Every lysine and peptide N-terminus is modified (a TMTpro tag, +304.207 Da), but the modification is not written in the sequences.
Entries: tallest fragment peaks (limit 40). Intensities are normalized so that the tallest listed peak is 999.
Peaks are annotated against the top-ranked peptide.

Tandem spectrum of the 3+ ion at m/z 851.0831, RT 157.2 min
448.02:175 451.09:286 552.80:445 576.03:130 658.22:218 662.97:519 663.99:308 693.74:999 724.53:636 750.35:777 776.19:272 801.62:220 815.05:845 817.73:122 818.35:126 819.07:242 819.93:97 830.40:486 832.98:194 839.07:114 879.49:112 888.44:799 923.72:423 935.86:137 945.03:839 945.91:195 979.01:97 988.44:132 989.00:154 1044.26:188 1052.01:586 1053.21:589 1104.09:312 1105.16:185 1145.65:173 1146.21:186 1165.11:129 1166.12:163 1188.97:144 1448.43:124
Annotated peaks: y3 = 448.02, y4 = 576.03, y5 = 662.97, y6 = 776.19, y12^2 = 724.53, b7 = 1104.09, b7^2 = 552.80, b10^2 = 693.74, b11^2 = 750.35, b12^2 = 815.05, b13^2 = 888.44, b14^2 = 945.03, b15^2 = 988.44, b17^2 = 1145.65, b18^2 = 1188.97, b13-H2O^2 = 879.49, b14-H2O^2 = 935.86, b3 or b9^2 = 658.22, b7 isotope = 1105.16
Ranking:
- HTDTTEDPNAIEFISQWSR - very high, 99%
Modifications: only the fixed ones | Molecular formula: C105[13C]7H168N28[15N]2O38 | Calculated mass: 2550.2311 Da | Intensity explained: 61% | Backbone bonds with an ion: 10 of 18 | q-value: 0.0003 | Neutral mass: 2550.227 Da

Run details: This one is from Bacillus phage SPO1. The sample: material: phage-infected cell lysate; extract: soluble protein after heat treatment (PISA); multiplexed conditions: buffer control, 3′3′-cGAMP 200 µM, 3′3′-cGG 200 µM; heat gradient 48–58 °C. Digestion protease: trypsin. The instrument was Orbitrap Eclipse, and the fragmentation method was CID. Fragments were measured at unit resolution, so match them within 0.5 m/z.